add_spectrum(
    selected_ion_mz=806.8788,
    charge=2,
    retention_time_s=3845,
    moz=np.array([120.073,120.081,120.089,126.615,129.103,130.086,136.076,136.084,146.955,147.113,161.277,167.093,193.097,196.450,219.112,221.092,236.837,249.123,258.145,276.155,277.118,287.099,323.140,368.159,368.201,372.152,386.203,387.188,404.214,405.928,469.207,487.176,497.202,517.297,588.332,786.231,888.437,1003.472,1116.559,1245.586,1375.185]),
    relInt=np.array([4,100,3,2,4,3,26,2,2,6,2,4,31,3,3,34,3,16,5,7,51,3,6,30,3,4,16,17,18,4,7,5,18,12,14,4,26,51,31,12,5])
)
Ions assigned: y(1) at 147.113 | y(2) at 276.155 | y(3) at 404.214 | y(4) at 517.297 | y(5) at 588.332 | y(8) at 888.437 | y(9) at 1003.472 | y(10) at 1116.559 | y(11) at 1245.586 | b(2) at 221.092 | b(3) at 368.159 | b(4) at 497.202 | y(1)-H2O at 129.103 | y(1)-NH3 at 130.086 | y(2)-H2O at 258.145 | y(3)-H2O at 386.203 | y(3)-NH3 at 387.188 | a(2) at 193.097 | a(4) at 469.207 | int. FE-CO at 249.123 | int. FE at 277.118 | int. DGN at 287.099 | int. GNEA at 372.152 | F immonium at 120.081 | Y immonium at 136.076
Putative peptide: GYFEIDGNEAIQEK (99%)
Mods: none
Intensity explained: 91%
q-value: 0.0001
Taxon: Helicobacter pylori
Stretches of unproven order: G1-Y2, G7-E9

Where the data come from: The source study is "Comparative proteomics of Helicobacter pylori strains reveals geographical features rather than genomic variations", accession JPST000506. Recorded for this sample: organism: Helicobacter pylori. Protease for the digest: trypsin.